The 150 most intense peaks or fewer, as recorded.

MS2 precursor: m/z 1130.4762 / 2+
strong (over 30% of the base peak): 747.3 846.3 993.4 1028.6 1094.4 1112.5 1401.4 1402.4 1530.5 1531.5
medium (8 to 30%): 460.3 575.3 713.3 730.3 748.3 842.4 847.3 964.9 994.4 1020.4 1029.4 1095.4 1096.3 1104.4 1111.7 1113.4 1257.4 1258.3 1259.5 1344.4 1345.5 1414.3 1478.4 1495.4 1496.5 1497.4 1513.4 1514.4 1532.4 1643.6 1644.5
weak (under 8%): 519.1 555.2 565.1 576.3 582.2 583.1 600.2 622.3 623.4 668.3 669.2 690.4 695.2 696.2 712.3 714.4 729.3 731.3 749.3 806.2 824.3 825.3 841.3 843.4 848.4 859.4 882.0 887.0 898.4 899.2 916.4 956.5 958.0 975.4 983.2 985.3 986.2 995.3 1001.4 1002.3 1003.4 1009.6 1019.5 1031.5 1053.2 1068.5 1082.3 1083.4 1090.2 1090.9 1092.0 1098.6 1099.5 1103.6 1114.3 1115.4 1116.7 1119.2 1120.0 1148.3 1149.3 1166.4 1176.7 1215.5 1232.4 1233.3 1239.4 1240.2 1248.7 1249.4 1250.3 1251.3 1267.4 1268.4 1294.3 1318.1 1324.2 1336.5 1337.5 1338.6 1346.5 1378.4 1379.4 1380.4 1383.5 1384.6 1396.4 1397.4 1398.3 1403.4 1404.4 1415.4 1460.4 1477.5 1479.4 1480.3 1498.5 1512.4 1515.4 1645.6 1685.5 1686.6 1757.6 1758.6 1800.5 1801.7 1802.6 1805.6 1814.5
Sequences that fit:
  SDENGNIEGSYTFVGDDGVER (0.90)
Mods: none; Calculated mass: 2258.9564 Da; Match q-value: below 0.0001; Protein match: Cuticular protein (BEMITA_LOCUS11391, A0A9P0AHE9); Residues: 155-175
Identified fragments:
ion	m/z
y4	460.3
y5	575.3
y5 isotope	576.3
b7-H2O	712.3
b7-NH3	713.3
b7-NH3 isotope	714.4
b7	730.3
b7 isotope	731.3
y7	747.3
y7 isotope	748.3
b8-H2O	841.3
b8-NH3	842.4
b8-NH3 isotope	843.4
y8	846.3
y8 isotope	847.3
b8	859.4
b9	916.4
y18++	964.9
b10-H2O	985.3
y9	993.4
y9 isotope	994.4
b10	1003.4
y19-H2O++	1020.4
y19++	1029.4
y10	1094.4
y10 isotope	1095.4
b11-H2O	1148.3
b11	1166.4
b12-H2O	1249.4
b12-NH3	1250.3
b12-NH3 isotope	1251.3
y11	1257.4
y11 isotope	1258.3
b12	1267.4
b12 isotope	1268.4
y12	1344.4
y12 isotope	1345.5
y13-H2O	1383.5
b13-H2O	1396.4
b13-NH3	1397.4
b13-NH3 isotope	1398.3
y13	1401.4
y13 isotope	1402.4
b13	1414.3
b13 isotope	1415.4
b14-H2O	1495.4
b14-NH3	1496.5
b14-NH3 isotope	1497.4
b14	1513.4
b14 isotope	1514.4
y14	1530.5
y14 isotope	1531.5
y15	1643.6
y15 isotope	1644.5
b16	1685.5
b16 isotope	1686.6
y16	1757.6
b17	1800.5

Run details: The sample is from Bemisia tabaci. Conditions of this sample: material: whole adult insects; medium: cotton seedlings. The digesting enzyme was trypsin. Measurements were performed with LTQ Orbitrap Velos as the instrument. MS2 resolution: low (0.5 m/z tolerance).